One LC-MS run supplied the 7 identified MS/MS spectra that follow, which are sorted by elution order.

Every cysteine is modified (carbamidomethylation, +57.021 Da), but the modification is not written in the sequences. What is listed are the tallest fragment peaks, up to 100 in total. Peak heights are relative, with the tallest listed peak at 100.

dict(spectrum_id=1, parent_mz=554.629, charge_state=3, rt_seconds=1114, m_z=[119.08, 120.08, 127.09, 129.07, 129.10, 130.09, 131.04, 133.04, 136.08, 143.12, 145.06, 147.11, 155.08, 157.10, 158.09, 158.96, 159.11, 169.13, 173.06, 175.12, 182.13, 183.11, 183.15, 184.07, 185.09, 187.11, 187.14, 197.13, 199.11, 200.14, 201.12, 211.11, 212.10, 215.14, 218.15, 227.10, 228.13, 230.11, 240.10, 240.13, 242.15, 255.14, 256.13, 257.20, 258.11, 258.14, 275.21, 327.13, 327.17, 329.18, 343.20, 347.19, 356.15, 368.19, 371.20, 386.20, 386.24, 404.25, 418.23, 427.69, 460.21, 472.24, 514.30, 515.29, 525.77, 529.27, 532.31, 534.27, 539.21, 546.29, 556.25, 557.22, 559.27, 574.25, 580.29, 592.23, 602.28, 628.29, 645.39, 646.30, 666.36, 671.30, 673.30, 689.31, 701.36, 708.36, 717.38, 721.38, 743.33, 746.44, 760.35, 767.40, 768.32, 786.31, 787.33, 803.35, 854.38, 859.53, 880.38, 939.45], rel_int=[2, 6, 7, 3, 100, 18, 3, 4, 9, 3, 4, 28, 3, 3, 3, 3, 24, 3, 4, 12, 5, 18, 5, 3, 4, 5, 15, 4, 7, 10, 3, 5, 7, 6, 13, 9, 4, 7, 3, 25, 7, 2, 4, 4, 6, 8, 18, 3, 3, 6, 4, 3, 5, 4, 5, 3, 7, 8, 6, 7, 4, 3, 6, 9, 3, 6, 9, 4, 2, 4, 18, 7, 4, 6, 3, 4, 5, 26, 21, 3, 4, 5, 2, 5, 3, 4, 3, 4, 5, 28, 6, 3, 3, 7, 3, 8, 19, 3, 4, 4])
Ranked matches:
#1 [+43.0058]-SVKEDSNLTLQEKK	0.99
Labelled peaks:
| m/z | ion |
|---|---|
| 129.10 | y1-H2O+ |
| 130.09 | y1-NH3+ |
| 131.04 | b1+ |
| 147.11 | y1+ |
| 212.10 | b2-H2O+ |
| 230.11 | b2+ |
| 257.20 | y2-H2O+ |
| 258.14 | y4-NH3++ |
| 275.21 | y2+ |
| 329.18 | int(NLT) |
| 386.24 | y3-H2O+ |
| 404.25 | y3+ |
| 460.21 | int(KEDS) |
| 472.24 | int(VKED) |
| 514.30 | y4-H2O+ |
| 515.29 | y4-NH3+ |
| 532.31 | y4+ |
| 602.28 | b5+ |
| 645.39 | y5+ |
| 671.30 | b6-H2O+ |
| 689.31 | b6+ |
| 746.44 | y6+ |
| 803.35 | b7+ |
| 859.53 | y7+ |

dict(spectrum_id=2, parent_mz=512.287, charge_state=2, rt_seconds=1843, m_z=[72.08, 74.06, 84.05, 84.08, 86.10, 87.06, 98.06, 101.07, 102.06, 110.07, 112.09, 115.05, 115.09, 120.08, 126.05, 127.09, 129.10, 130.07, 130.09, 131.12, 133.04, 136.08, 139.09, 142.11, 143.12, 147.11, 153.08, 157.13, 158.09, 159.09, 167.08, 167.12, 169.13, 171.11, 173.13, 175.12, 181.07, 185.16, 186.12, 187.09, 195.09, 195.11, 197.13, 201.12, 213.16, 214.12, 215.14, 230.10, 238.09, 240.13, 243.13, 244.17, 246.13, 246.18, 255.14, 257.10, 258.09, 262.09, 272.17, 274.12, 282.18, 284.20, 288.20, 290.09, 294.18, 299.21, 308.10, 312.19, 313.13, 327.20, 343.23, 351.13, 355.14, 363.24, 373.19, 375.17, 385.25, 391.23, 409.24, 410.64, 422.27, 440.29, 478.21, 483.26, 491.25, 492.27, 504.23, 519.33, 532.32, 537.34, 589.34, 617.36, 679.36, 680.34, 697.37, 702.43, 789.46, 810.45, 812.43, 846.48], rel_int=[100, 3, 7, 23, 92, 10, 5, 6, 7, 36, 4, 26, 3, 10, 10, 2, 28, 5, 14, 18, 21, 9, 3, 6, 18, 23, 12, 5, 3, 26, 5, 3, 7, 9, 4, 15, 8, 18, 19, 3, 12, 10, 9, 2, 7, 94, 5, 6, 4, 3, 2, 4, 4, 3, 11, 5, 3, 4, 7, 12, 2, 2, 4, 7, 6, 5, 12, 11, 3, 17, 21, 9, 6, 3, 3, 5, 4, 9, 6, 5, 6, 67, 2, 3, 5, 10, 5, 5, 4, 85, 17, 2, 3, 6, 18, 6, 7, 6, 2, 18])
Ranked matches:
#1 [+43.0058]-AVLCPPPVK	0.99
Labelled peaks:
| m/z | ion |
|---|---|
| 72.08 | Imm-V |
| 84.08 | Imm-K-NH3 |
| 86.10 | Imm-L/I |
| 87.06 | a1+ |
| 115.05 | b1+ |
| 129.10 | y1-H2O+ |
| 130.09 | y1-NH3+ |
| 133.04 | Imm-C(cam) |
| 147.11 | y1+ |
| 167.12 | int(PP-CO) |
| 169.13 | int(PV-CO) |
| 185.16 | int(VL-CO) |
| 186.12 | a2+ |
| 195.11 | int(PP) |
| 197.13 | int(PV) |
| 213.16 | int(VL) |
| 214.12 | b2+ |
| 230.10 | int(CP-CO) |
| 246.13 | int(LC-CO) |
| 246.18 | y2+ |
| 258.09 | int(CP) |
| 274.12 | int(LC) |
| 294.18 | int(PPV) |
| 299.21 | a3+ |
| 327.20 | b3+ |
| 343.23 | y3+ |
| 355.14 | int(CPP) |
| 373.19 | int(VLC) |
| 391.23 | int(PPPV) |
| 422.27 | y4-H2O+ |
| 440.29 | y4+ |
| 537.34 | y5+ |
| 680.34 | y6-NH3+ |
| 697.37 | y6+ |
| 810.45 | y7+ |

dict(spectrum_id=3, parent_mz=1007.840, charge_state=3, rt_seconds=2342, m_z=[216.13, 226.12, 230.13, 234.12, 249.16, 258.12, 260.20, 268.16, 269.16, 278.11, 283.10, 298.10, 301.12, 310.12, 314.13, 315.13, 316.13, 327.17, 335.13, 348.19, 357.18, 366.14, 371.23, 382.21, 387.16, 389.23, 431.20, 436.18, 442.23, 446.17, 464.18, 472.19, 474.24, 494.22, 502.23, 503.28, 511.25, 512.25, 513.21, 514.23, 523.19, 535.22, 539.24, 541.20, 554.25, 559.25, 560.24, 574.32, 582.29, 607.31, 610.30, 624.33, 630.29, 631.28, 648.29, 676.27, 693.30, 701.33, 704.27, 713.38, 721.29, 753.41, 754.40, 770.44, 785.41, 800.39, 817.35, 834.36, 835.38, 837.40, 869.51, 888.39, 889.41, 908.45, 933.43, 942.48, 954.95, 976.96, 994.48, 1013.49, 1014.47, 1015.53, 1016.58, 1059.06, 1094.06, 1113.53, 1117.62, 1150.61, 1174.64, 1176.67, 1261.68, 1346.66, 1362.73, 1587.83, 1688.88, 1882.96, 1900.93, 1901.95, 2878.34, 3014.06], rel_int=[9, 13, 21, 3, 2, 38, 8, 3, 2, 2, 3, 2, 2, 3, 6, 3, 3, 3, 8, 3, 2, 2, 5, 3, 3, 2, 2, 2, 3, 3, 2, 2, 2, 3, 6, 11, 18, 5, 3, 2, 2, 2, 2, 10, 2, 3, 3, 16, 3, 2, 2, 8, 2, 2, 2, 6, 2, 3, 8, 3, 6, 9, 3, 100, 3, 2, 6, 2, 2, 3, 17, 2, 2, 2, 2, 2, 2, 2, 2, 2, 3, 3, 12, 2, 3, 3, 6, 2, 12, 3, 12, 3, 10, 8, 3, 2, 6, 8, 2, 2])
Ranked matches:
#1 AWEGNYLASKPDTPQTSGTFVPVANELK via the M+1 peak	0.90
Labelled peaks:
| m/z | ion |
|---|---|
| 216.13 | int(SK) |
| 226.12 | int(PQ) |
| 230.13 | a2+ |
| 258.12 | b2+ |
| 260.20 | y2+ |
| 268.16 | int(PVA) |
| 278.11 | int(NY) |
| 283.10 | int(EGN-H2O) |
| 301.12 | int(EGN) |
| 314.13 | int(PDT) |
| 316.13 | int(WE) |
| 327.17 | int(TPQ) |
| 335.13 | int(GNY) |
| 357.18 | int(NEL) |
| 371.23 | y3-H2O+ |
| 382.21 | int(PVAN) |
| 387.16 | b3+ |
| 389.23 | y3+ |
| 442.23 | int(KPDT) |
| 464.18 | int(EGNY) |
| 503.28 | y4+ |
| 511.25 | int(PVANE) |
| 539.24 | int(PDTPQ) |
| 541.20 | b5-NH3+ |
| 574.32 | y5+ |
| 624.33 | int(PVANEL) |
| 693.30 | a6+ |
| 704.27 | b6-NH3+ |
| 721.29 | b6+ |
| 753.41 | y7-NH3+ |
| 770.44 | y7+ |
| 785.41 | y15-H2O++ |
| 817.35 | b7-NH3+ |
| 834.36 | b7+ |
| 869.51 | y8+ |
| 888.39 | b8-NH3+ |
| 942.48 | y18-NH3++ |
| 1016.58 | y9+ |
| 1094.06 | y21++ |
| 1117.62 | y10+ |
| 1150.61 | y22++ |
| 1174.64 | y11+ |
| 1261.68 | y12+ |
| 1362.73 | y13+ |
| 1587.83 | y15+ |
| 1688.88 | y16+ |
| 1882.96 | y18-H2O+ |
| 1900.93 | y18+ |
| 1901.95 | y18+ isotope |

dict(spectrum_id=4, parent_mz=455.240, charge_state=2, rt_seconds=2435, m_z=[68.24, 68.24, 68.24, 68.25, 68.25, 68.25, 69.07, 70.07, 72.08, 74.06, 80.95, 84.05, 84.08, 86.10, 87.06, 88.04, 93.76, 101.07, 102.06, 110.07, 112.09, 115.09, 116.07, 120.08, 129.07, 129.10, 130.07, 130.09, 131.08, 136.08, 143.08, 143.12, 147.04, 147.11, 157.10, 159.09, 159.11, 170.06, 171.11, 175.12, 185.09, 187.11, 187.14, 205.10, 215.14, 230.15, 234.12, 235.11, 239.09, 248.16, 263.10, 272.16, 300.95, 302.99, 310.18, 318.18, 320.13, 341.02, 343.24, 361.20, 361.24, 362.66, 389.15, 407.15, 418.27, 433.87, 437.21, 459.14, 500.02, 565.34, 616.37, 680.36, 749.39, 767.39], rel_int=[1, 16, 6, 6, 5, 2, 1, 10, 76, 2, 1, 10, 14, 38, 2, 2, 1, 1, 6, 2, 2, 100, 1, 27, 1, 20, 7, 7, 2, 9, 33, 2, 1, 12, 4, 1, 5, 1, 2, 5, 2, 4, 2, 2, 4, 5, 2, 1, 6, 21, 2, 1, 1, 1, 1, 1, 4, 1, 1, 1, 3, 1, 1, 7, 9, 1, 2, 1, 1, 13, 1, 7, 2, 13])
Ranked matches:
#1 [+43.0058]-VSDFGLTK	0.90
Labelled peaks:
| m/z | ion |
|---|---|
| 72.08 | Imm-V |
| 74.06 | Imm-T |
| 84.08 | Imm-K-NH3 |
| 86.10 | Imm-L/I |
| 88.04 | Imm-D |
| 115.09 | a1+ |
| 120.08 | Imm-F |
| 129.10 | y1-H2O+ |
| 130.09 | y1-NH3+ |
| 143.08 | b1+ |
| 143.12 | int(GL-CO) |
| 147.11 | y1+ |
| 171.11 | int(GL) |
| 187.14 | int(LT-CO) |
| 205.10 | int(FG) |
| 215.14 | int(LT) |
| 230.15 | y2-H2O+ |
| 235.11 | int(DF-CO) |
| 248.16 | y2+ |
| 263.10 | int(DF) |
| 272.16 | int(GLT) |
| 318.18 | int(FGL) |
| 320.13 | int(DFG) |
| 343.24 | y3-H2O+ |
| 361.24 | y3+ |
| 407.15 | int(SDFG) |
| 418.27 | y4+ |
| 565.34 | y5+ |
| 680.36 | y6+ |
| 749.39 | y7-H2O+ |
| 767.39 | y7+ |

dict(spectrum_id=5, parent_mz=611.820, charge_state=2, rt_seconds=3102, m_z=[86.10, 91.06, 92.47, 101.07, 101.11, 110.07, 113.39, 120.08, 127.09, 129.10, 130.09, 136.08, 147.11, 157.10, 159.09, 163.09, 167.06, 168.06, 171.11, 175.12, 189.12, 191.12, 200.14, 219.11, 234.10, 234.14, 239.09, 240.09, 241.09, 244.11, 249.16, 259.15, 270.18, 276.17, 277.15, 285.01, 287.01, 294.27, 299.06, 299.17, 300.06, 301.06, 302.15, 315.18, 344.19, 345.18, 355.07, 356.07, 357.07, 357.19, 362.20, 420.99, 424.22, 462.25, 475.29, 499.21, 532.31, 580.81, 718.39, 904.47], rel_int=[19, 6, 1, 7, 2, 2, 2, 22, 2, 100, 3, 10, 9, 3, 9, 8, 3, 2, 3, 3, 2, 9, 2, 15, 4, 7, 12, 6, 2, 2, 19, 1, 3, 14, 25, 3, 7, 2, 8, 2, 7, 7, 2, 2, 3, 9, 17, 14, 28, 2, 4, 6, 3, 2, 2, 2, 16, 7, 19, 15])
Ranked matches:
#1 [+43.0058]-FKWWGLQSK	0.99
Labelled peaks:
| m/z | ion |
|---|---|
| 86.10 | Imm-L/I |
| 101.07 | Imm-Q |
| 101.11 | Imm-K |
| 120.08 | Imm-F |
| 129.10 | y1-H2O+ |
| 130.09 | y1-NH3+ |
| 147.11 | y1+ |
| 159.09 | Imm-W |
| 163.09 | a1+ |
| 234.14 | y2+ |
| 299.17 | int(GLQ) |
| 302.15 | b2-NH3+ |
| 344.19 | y3-H2O+ |
| 345.18 | y3-NH3+ |
| 357.19 | int(WGL) |
| 362.20 | y3+ |
| 475.29 | y4+ |
| 532.31 | y5+ |
| 718.39 | y6+ |
| 904.47 | y7+ |

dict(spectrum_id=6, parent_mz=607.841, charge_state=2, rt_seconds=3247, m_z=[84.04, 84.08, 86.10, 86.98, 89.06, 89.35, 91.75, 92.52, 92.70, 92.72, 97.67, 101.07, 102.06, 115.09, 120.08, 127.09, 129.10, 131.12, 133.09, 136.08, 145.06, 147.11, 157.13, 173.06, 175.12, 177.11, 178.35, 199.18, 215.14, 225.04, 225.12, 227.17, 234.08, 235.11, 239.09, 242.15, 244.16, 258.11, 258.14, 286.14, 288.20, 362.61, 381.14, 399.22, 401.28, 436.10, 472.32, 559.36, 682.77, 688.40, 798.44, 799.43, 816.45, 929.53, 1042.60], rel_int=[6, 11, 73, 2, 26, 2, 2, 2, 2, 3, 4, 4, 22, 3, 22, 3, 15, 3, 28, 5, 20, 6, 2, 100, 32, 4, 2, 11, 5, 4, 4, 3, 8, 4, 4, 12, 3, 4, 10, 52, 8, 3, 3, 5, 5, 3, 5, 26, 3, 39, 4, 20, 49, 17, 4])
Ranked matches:
#1 [+43.0058]-ELLQESALIR	0.99
Labelled peaks:
| m/z | ion |
|---|---|
| 84.04 | Imm-E-H2O |
| 86.10 | Imm-L/I |
| 101.07 | Imm-Q |
| 102.06 | Imm-E |
| 145.06 | a1+ |
| 173.06 | b1+ |
| 175.12 | y1+ |
| 199.18 | int(LL-CO) |
| 227.17 | int(LL) |
| 242.15 | int(LQ) |
| 258.11 | int(QE) |
| 258.14 | a2+ |
| 286.14 | b2+ |
| 288.20 | y2+ |
| 399.22 | b3+ |
| 401.28 | y3+ |
| 472.32 | y4+ |
| 559.36 | y5+ |
| 688.40 | y6+ |
| 798.44 | y7-H2O+ |
| 799.43 | y7-NH3+ |
| 816.45 | y7+ |
| 929.53 | y8+ |

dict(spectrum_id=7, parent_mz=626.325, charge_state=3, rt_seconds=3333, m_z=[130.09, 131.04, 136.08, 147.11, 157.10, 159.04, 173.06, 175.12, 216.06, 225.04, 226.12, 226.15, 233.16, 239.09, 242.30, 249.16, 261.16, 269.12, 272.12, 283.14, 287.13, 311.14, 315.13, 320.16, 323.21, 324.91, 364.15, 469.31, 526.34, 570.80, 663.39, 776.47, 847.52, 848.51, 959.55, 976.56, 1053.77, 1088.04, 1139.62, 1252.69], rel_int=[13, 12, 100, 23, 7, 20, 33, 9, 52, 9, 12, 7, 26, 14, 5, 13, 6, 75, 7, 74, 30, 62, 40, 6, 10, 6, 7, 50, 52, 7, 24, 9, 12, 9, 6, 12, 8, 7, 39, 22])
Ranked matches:
#1 [+43.0058]-DGVYFLYEALHGPPKK	0.99
Labelled peaks:
| m/z | ion |
|---|---|
| 130.09 | y1-NH3+ |
| 131.04 | a1+ |
| 136.08 | Imm-Y |
| 147.11 | y1+ |
| 157.10 | int(GV) |
| 159.04 | b1+ |
| 216.06 | b2+ |
| 226.15 | int(PK) |
| 233.16 | int(FL-CO) |
| 261.16 | int(FL) |
| 283.14 | int(YF-CO) |
| 287.13 | a3+ |
| 311.14 | int(YF) |
| 315.13 | b3+ |
| 323.21 | int(PPK) |
| 364.15 | int(YEA) |
| 469.31 | y4+ |
| 526.34 | y5+ |
| 663.39 | y6+ |
| 776.47 | y7+ |
| 847.52 | y8+ |
| 959.55 | y9-NH3+ |
| 976.56 | y9+ |
| 1139.62 | y10+ |
| 1252.69 | y11+ |

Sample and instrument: Organism: Homo sapiens. Sample details: material: lung tissue; clinical group: lung squamous cell carcinoma tumor; method: label-free LC-MS/MS, Q Exactive, basic reversed-phase fractionation; fraction: bRPLC fraction 12. Protease: trypsin. Dissociation method: HCD.